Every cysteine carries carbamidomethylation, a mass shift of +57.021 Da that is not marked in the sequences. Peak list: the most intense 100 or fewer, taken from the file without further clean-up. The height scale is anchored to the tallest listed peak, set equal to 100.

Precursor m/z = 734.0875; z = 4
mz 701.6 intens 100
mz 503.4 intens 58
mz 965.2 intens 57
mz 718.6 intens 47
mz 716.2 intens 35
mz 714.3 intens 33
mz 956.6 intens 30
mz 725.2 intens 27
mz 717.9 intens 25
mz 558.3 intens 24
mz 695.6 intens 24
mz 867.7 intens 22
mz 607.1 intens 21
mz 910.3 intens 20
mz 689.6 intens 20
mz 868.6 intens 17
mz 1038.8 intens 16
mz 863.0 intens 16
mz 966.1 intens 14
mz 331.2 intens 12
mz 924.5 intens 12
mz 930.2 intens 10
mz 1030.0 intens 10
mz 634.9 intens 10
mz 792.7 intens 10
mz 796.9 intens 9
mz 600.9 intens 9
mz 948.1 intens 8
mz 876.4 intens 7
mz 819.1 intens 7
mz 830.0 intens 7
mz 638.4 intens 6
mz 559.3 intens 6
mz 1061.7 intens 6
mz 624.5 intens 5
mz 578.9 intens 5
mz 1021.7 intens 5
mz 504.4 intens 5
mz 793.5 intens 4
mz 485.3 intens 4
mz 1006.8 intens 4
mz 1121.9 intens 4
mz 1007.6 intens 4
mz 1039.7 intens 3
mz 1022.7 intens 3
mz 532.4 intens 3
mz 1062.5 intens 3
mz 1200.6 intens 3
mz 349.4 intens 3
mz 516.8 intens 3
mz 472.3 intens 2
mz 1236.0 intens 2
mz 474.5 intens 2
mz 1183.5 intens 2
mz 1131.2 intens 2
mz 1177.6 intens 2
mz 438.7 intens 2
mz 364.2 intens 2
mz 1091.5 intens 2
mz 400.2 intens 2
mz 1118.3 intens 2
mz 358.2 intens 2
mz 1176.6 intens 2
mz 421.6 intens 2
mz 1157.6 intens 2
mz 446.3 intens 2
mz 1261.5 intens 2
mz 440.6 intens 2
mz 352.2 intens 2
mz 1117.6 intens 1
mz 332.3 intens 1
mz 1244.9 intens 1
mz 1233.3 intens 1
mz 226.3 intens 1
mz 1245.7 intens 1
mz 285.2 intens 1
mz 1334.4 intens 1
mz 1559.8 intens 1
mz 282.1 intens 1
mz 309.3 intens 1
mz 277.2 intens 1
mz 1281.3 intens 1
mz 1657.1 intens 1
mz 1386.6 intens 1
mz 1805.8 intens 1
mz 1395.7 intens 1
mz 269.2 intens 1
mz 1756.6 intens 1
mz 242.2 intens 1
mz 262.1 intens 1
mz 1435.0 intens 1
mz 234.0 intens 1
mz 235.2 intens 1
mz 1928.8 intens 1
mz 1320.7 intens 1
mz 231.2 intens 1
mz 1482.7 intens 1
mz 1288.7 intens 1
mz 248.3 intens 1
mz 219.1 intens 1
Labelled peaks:
m/z 503.4: y9²⁺
m/z 965.2: b16²⁺
m/z 717.9: b12²⁺
m/z 558.3: y5
m/z 867.7: y15²⁺
m/z 1038.8: b17²⁺
m/z 331.2: y3
m/z 930.2: b24³⁺
m/z 792.7: b20³⁺
m/z 600.9: b10²⁺
m/z 819.1: y14²⁺
m/z 559.3: y5 13C
m/z 1061.7: y18²⁺
m/z 578.9: y15³⁺
m/z 1121.9: b19-H2O²⁺
m/z 1200.6: b10
m/z 1183.5: b10-NH3
m/z 1131.2: b19²⁺
m/z 1928.8: b16
Suggested sequence: NGNM(+15.99)NHKPQYPHSYEDFKGDVQPSK - 90%
Elemental formula: C127H185N37O42S | Mass error: +0.4 ppm | Matched intensity: 33% | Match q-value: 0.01 | Observed mass: 2932.321 Da | Residues whose order the peaks leave open: N1-K7, P8-Y10, S13-D16, K18-G19, V21-Q22, P23-S24

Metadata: The sample under study is from Arabidopsis thaliana. Proteins were proteolysed with trypsin. For these measurements the instrument was LTQ Orbitrap Velos. MS2 resolution: low (0.5 m/z tolerance).